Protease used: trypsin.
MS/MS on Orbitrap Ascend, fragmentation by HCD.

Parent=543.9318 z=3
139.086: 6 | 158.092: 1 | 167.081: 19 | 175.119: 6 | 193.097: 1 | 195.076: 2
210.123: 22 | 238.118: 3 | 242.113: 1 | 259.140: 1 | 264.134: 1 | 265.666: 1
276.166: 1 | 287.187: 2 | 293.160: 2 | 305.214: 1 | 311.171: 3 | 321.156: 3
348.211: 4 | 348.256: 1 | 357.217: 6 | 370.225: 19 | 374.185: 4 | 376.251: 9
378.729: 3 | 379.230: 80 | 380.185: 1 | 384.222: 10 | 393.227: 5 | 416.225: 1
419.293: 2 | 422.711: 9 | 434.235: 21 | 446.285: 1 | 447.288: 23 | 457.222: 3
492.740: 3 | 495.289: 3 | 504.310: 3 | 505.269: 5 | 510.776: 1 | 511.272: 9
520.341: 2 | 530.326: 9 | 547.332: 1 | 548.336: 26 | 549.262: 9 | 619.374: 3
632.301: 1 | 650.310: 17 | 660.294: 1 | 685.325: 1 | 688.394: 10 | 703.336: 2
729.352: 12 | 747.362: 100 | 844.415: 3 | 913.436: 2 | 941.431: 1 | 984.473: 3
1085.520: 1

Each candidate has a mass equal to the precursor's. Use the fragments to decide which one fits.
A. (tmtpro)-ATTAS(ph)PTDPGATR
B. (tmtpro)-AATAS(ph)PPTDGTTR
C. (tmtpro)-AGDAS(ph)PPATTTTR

Choose B, (tmtpro)-AATAS(ph)PPTDGTTR.

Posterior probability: 99%
Fragment assignments: 747.362 y7, 548.336 b3, 447.288 b2, 434.235 y4, 650.310 y6, 729.352 y7-18, 688.394 b5-98, 530.326 b3-18, 376.251 b1, 422.711 y8^2, 511.272 precursor-98^3, 549.262 y5, 175.119 y1, 374.185 y7^2, 984.473 y10-98, 457.222 y9-98^2, 844.415 y8, 492.740 y10-98^2, 619.374 b4, 520.341 a3, 419.293 a2, 913.436 y9-98, 1085.520 y11-98, 348.256 a1, 158.092 y1-17, 259.140 y2-17, 305.214 whole tag, 416.225 y4-18, 632.301 y6-18, 276.166 y2